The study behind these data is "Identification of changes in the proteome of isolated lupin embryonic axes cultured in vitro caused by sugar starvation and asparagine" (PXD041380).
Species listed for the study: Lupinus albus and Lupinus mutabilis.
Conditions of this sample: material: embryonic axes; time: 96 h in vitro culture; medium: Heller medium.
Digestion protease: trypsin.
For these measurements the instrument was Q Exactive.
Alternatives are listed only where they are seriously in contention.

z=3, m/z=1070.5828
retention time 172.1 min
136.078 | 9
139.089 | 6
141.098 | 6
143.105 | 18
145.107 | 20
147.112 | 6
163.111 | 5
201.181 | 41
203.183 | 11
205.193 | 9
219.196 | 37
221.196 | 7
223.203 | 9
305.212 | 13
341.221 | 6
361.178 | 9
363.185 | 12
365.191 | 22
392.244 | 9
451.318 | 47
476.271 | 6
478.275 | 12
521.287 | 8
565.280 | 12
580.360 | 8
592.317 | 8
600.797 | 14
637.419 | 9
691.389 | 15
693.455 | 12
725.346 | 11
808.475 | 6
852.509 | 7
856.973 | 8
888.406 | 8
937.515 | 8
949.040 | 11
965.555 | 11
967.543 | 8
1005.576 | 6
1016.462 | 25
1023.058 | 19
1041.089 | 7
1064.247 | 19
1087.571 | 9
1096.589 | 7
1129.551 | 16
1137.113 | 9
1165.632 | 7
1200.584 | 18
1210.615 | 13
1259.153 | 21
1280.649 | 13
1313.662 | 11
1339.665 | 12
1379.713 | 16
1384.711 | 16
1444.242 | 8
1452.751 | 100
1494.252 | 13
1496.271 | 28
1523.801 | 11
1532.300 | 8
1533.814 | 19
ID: (itraq8)-SETCYQIALAIK(itraq8)DEVEDLEK(itraq8)
Match confidence: 99%
Modified residues: an iTRAQ 8-plex tag on the N-terminus, an iTRAQ 8-plex tag on K12 and an iTRAQ 8-plex tag on K20
Chemical formula: C120[13C]21H233N32[15N]3O46S
Calculated monoisotopic mass: 3208.7305 Da
Error: -1.2 ppm
Backbone bonds with an ion: 18 of 19
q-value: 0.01
Labelled peaks:
136.078 | 9 Y immonium
139.089 | 6 ?
141.098 | 6 ?
143.105 | 18 ?
145.107 | 20 ?
147.112 | 6 ?
163.111 | 5 ?
201.181 | 41 ?
203.183 | 11 ?
205.193 | 9 ?
219.196 | 37 ?
221.196 | 7 ?
223.203 | 9 ?
305.212 | 13 tag ion
341.221 | 6 ?
361.178 | 9 ?
363.185 | 12 ?
365.191 | 22 ?
392.244 | 9 b1
451.318 | 47 y1
476.271 | 6 ?
478.275 | 12 ?
521.287 | 8 b2
565.280 | 12 ?
580.360 | 8 y2
592.317 | 8 ?
600.797 | 14 ?
637.419 | 9 ?
691.389 | 15 ?
693.455 | 12 y3
725.346 | 11 b4
808.475 | 6 y4
852.509 | 7 ?
856.973 | 8 y9(2+)
888.406 | 8 b5
937.515 | 8 y5
949.040 | 11 y11(2+)
965.555 | 11 b12(2+)
967.543 | 8 ?
1005.576 | 6 y12(2+)
1016.462 | 25 b6
1023.058 | 19 b13(2+)
1041.089 | 7 y13(2+)
1064.247 | 19 ?
1087.571 | 9 b14(2+)
1096.589 | 7 ?
1129.551 | 16 b7
1137.113 | 9 b15(2+)
1165.632 | 7 y7
1200.584 | 18 b8
1210.615 | 13 ?
1259.153 | 21 b17(2+)
1280.649 | 13 y8
1313.662 | 11 b9
1339.665 | 12 ?
1379.713 | 16 ?
1384.711 | 16 b10
1444.242 | 8 ?
1452.751 | 100 ?
1494.252 | 13 ?
1496.271 | 28 ?
1523.801 | 11 ?
1532.300 | 8 ?
1533.814 | 19 ?